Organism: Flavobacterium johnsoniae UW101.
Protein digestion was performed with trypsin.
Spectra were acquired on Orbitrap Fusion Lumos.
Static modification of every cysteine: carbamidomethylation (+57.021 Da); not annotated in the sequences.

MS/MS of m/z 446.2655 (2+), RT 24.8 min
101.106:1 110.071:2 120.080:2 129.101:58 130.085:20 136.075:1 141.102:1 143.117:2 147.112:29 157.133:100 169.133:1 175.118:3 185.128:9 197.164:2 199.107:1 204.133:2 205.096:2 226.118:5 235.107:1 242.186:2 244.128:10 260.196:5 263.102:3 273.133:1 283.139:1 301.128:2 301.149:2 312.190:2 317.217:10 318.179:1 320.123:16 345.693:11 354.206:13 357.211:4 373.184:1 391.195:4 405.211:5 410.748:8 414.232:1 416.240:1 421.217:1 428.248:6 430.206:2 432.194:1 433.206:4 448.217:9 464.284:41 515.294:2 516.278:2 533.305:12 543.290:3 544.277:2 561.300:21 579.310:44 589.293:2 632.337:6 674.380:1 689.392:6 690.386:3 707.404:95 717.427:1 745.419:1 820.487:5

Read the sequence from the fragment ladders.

The precursor at m/z 446.2655 with charge 2+ has a neutral mass of 890.516 Da.

y ladder (C-terminus first), start = water + proton (19.018):
y1 147.112: +128.094 = K
y2 260.196: +113.084 = L/I
y3 317.217: +57.021 = G
y4 464.284: +147.067 = F
y5 579.310: +115.026 = D
y6 707.404: +128.094 = K
y7 820.487: +113.083 = L/I
Step from the final y ion to the whole peptide (MH+): 71.04 = A

b ions in order from the N-terminus, measured from a proton (1.007):
b2 185.128: +184.121 = a gap consistent with A + L/I
b4 428.248: +243.120 = a gap consistent with D + K, or G + W, or R + S
b6 632.337: +204.089 = a gap consistent with F + G
b7 745.419: +113.082 = L/I
MH+ minus water minus the last b ion: 128.09 = K

It matches AIKDFGIK, which is 890.523 Da by calculation. The steps do not tell L from I, so the letters chosen there are not shown by the ladders.

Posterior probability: 99%
Fragment matches: 101.106 (immonium K), 120.080 (immonium F), 129.101 (y1-H2O), 130.085 (y1-NH3), 147.112 (y1), 157.133 (a2), 185.128 (b2), 205.096 (int(FG)), 235.107 (int(DF-CO)), 242.186 (y2-H2O), 244.128 (int(KD)), 260.196 (y2), 263.102 (int(DF)), 317.217 (y3), 318.179 (int(FGI)), 320.123 (int(DFG)), 345.693 (y6-NH3++), 354.206 (y6++), 357.211 (int(IKD)), 391.195 (int(KDF)), 410.748 (y7++), 428.248 (b4), 433.206 (int(DFGI)), 448.217 (int(KDFG)), 464.284 (y4), 561.300 (y5-H2O), 579.310 (y5), 632.337 (b6), 689.392 (y6-H2O), 707.404 (y6), 717.427 (a7), 745.419 (b7), 820.487 (y7)